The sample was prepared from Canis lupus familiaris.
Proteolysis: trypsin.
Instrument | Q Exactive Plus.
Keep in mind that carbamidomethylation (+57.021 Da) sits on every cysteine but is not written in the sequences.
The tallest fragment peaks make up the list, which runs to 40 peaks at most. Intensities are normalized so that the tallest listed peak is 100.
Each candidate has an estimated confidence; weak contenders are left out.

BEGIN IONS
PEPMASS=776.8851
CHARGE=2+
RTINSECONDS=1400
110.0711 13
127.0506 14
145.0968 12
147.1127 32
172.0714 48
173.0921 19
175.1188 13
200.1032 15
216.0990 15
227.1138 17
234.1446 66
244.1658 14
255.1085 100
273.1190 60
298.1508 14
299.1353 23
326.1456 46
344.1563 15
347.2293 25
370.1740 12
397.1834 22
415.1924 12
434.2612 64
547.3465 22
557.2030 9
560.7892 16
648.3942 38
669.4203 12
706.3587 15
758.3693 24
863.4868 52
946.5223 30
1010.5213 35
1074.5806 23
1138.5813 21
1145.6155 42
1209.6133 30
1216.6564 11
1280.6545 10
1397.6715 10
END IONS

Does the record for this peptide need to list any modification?
Yes, the peptide has oxidation on M7.

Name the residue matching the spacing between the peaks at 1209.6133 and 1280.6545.
A gap of 71.0412 fits alanine (A), residue mass 71.0371.

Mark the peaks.
147.1127: y1; 234.1446: y2; 347.2293: y3; 434.2612: y4; 547.3465: y5; 648.3942: y6; 863.4868: y8; 1010.5213: y9; 1138.5813: y10; 1209.6133: y11; 1280.6545: y12; 172.0714: b2; 273.1190: b3; 344.1563: b4; 415.1924: b5; 946.5223: y9-CH4SO; 1074.5806: y10-CH4SO; 560.7892: y10-H2O++; 1145.6155: y11-CH4SO; 1216.6564: y12-CH4SO; 255.1085: b3-H2O; 326.1456: b4-H2O; 397.1834: b5-H2O; 145.0968: internal TA-CO; 173.0921: internal TA; 200.1032: internal AQ; 216.0990: internal NT

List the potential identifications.
1. GNTAAQM(ox)SQTLSLSK	high, 99%

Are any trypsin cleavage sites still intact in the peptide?
No, none.

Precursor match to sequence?
The error is -0.4 ppm, given a calculated m/z of 776.8854.

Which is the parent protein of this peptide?
Serpin B6 (SERPINB6, A0A8C0T7M8), residues 67 to 81.